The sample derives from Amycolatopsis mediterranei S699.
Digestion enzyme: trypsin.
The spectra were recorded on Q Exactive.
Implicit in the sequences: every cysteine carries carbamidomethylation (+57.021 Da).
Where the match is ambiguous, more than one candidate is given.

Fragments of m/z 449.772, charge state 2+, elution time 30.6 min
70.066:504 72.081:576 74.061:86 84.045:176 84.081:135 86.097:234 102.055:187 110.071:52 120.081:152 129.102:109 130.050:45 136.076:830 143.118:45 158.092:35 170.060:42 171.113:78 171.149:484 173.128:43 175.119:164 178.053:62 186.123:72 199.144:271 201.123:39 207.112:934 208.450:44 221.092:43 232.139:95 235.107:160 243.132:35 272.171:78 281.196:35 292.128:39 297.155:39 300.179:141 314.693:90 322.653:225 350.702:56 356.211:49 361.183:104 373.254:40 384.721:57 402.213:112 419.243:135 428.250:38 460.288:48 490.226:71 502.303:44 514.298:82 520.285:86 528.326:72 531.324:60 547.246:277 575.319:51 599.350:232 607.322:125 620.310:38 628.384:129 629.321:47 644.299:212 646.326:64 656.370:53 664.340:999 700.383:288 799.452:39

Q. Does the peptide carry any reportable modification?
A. The answer is no.

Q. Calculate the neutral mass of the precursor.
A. Applying (m/z − 1.00728) × 2 yields 897.529 Da.

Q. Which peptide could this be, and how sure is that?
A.
#1 VVTPEVVR (confident)

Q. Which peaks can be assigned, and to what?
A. 70.066 (immonium P), 72.081 (immonium V), 74.061 (immonium T), 84.045 (immonium E-H2O), 102.055 (immonium E), 158.092 (y1-NH3), 171.149 (a2), 175.119 (y1), 199.144 (b2), 300.179 (y5 2+), 350.702 (y6 2+), 373.254 (y3), 502.303 (y4), 599.350 (y5)
Likely co-fragmented peptide: AYGSTPFR, 2+, precursor 449.73. Ions: 235.107 (b2), 292.128 (b3), 419.243 (y3), 520.285 (y4), 607.322 (y5), 664.340 (y6)